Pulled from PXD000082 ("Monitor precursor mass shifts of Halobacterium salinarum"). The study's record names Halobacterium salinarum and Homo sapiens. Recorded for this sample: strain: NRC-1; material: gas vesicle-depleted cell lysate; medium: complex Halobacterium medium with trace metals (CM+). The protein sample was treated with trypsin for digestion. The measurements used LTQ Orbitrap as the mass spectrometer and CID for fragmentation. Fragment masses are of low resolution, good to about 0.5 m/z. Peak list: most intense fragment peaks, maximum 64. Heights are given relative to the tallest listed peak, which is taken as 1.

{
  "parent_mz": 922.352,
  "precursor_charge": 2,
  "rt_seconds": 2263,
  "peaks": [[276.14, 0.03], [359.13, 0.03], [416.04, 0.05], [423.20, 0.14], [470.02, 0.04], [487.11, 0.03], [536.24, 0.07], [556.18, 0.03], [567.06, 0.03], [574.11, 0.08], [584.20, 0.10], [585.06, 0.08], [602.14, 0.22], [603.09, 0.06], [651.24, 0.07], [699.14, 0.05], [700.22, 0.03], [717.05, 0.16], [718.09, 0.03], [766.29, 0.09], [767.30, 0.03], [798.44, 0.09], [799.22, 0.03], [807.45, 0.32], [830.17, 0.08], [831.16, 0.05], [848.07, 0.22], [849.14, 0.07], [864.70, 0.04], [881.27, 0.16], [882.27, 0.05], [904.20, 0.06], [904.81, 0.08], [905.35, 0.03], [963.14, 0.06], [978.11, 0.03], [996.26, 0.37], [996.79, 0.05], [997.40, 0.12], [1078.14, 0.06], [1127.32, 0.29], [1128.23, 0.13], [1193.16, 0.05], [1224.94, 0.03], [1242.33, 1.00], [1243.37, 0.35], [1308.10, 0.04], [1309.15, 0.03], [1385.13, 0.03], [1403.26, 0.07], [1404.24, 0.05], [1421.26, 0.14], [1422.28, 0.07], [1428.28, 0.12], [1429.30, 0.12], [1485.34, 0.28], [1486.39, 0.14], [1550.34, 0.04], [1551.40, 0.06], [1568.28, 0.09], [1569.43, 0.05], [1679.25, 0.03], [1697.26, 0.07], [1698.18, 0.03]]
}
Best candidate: DDQGWDMDDDDLFEK
Certainty: 0.99
Mods: none; Formula: C77H106N18O33S; Monoisotopic mass: 1842.6890 Da; Share of listed intensity explained: 88%; From protein: Ferredoxin (fdx, P00216); Organism: Halobacterium salinarum; Measured neutral mass: 1842.689 Da; Cleavage: one end was not made by the enzyme; Order taken from the database: none
Fragment annotation: {"276.14": "y2", "423.20": "y3", "536.24": "y4", "651.24": "y5", "766.29": "y6", "881.27": "y7", "996.26": "y8", "1127.32": "y9", "1242.33": "y10", "1428.28": "y11", "1485.34": "y12", "807.45": "y13^2", "864.70": "y14^2", "359.13": "b3", "416.04": "b4", "602.14": "b5", "717.05": "b6", "848.07": "b7", "963.14": "b8", "1078.14": "b9", "1193.16": "b10", "1308.10": "b11", "1421.26": "b12", "1568.28": "b13", "1697.26": "b14", "978.11": "y8-18", "798.44": "y13-18^2", "584.20": "b5-18", "699.14": "b6-18", "830.17": "b7-18", "1403.26": "b12-18", "1550.34": "b13-18", "1551.40": "b13-17", "574.11": "a5", "603.09": "b5+i", "718.09": "b6+i", "767.30": "y6+i", "849.14": "b7+i", "882.27": "y7+i", "1128.23": "y9+i", "1243.37": "y10+i", "1309.15": "b11+i", "1422.28": "b12+i", "1429.30": "y11+i", "1486.39": "y12+i", "1569.43": "b13+i", "1698.18": "b14+i"}